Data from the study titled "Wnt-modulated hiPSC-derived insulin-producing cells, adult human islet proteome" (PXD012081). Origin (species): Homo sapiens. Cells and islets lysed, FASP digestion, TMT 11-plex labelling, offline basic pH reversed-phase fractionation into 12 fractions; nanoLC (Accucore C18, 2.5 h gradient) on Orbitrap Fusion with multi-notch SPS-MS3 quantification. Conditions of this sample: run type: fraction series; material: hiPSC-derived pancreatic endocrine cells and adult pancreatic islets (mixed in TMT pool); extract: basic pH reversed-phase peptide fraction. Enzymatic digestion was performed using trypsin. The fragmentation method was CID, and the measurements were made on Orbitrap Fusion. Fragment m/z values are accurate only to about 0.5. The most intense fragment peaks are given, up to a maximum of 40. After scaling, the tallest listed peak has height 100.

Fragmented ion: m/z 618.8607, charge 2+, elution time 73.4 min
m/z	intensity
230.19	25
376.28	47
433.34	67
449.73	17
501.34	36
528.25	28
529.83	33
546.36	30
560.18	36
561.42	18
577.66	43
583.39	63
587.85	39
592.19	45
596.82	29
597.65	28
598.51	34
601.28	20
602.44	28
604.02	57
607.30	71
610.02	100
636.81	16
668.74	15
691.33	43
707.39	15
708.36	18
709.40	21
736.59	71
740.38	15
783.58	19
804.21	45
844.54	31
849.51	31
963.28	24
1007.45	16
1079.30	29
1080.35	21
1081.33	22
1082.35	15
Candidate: [TMT6plex]-YTLEINVR (secure)
Calculated mass: 1235.7077 Da
Error: -0.7 ppm
Explained intensity: 20%
Backbone bonds with an ion: 4 of 7
Source protein: Polyunsaturated fatty acid lipoxygenase ALOX15 (ALOX15, P16050)
Taxon: Homo sapiens
Annotation:
y(4)	501.34
b(3)	607.30
p-H2O(2+)	610.02
y(7)	844.54
b(5)	849.51